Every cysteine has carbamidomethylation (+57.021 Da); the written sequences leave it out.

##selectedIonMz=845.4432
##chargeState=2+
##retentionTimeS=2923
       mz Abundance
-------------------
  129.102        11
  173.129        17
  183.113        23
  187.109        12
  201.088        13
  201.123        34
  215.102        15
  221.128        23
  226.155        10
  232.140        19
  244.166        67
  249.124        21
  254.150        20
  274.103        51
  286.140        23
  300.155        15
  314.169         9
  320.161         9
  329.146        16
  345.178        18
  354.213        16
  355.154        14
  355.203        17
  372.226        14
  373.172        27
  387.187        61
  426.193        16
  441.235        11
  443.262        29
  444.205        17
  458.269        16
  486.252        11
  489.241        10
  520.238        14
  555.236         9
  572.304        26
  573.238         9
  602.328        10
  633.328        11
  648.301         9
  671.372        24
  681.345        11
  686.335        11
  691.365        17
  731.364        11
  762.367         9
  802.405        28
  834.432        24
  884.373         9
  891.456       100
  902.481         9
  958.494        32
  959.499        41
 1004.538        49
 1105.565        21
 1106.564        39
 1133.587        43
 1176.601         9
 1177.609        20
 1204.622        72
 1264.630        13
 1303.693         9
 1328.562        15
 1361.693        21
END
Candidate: LSADVAELGYVEAQPK [0.90]
PTMs: none
Cleavages seen: 12 of 15
Protein: Translation initiation factor IF-3 (infC, Q0RF98)
Protein positions: 104-119
Organism: Frankia alni
Fragment ions: 244.17: y2; 372.23: y3; 443.26: y4; 572.30: y5; 671.37: y6; 834.43: y7; 891.46: y8; 1004.54: y9; 1133.59: y10; 1204.62: y11; 1303.69: y12; 201.12: b2; 387.19: b4; 486.25: b5; 686.34: b7; 129.10: y1-H2O; 226.16: y2-H2O; 354.21: y3-H2O; 183.11: b2-H2O; 254.15: b3-H2O; 173.13: a2; 187.11: int DV-CO; 201.09: int AE; 215.10: int DV; 274.10: int SAD; 286.14: int ADV; 300.16: int VAE; 314.17: int AEL; 320.16: int GYV; 329.15: int EAQ; 373.17: int SADV

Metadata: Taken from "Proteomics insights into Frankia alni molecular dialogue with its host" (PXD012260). The material is from Frankia alni ACN14a. Experimental condition: strain: ACN14a. Digestion was done with trypsin. Spectra from Q Exactive.